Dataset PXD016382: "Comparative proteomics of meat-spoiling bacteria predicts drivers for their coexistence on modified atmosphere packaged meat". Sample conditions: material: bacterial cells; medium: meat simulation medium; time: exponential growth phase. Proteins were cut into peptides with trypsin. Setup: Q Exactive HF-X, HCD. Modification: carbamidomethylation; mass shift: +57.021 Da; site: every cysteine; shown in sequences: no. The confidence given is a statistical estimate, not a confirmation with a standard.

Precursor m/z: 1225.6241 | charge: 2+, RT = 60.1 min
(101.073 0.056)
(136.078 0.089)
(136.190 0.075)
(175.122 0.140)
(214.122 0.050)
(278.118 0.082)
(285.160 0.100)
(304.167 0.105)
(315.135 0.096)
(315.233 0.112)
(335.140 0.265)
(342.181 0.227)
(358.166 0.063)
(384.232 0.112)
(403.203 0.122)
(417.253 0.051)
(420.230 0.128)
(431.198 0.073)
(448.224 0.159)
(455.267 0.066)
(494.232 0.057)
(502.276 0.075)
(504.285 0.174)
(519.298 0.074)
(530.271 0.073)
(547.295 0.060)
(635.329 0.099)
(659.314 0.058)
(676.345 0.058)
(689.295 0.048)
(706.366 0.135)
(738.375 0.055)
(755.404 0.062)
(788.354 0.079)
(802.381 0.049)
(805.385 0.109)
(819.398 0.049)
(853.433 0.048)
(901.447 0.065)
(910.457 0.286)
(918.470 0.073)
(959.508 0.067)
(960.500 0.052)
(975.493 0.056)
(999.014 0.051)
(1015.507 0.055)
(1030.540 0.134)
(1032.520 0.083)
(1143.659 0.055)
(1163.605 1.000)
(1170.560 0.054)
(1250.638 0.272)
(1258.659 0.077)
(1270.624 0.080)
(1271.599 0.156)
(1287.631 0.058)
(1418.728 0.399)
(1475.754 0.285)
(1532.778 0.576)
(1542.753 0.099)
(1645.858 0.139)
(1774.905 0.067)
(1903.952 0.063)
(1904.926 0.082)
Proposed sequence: YNGLVEELGGPASPGVGFAMSIER, confident
PTMs: none; Calculated monoisotopic mass: 2449.1948 Da; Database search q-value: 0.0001; Precursor neutral mass: 2449.234 Da; Order not shown by the fragments: Y1-N2, P11-A12, P14-V16
Ions assigned:
ion	m/z
y11	1163.605
y16	1532.778
y14	1418.728
y8	910.457
y15	1475.754
y12	1250.638
b3	335.140
y4	504.285
b4	448.224
y1	175.122
y17	1645.858
y6	706.366
a4	420.230
NGLV internal	384.232
b7	805.385
y2	304.167
NGL internal	285.160
y5	635.329
immonium Y	136.078
b10	1032.520
b2	278.118
b13-NH3	1270.624
b7-NH3	788.354
a5	519.298
b5-NH3	530.271
b4-NH3	431.198
b8	918.470
y18	1774.905
b8-NH3	901.447
VEE internal	358.166
y19	1903.952
b5	547.295
b6	676.345
b13	1287.631
b6-NH3	659.314
b9	975.493
y15^2	738.375
y3	417.253
GVG internal	214.122
y7	853.433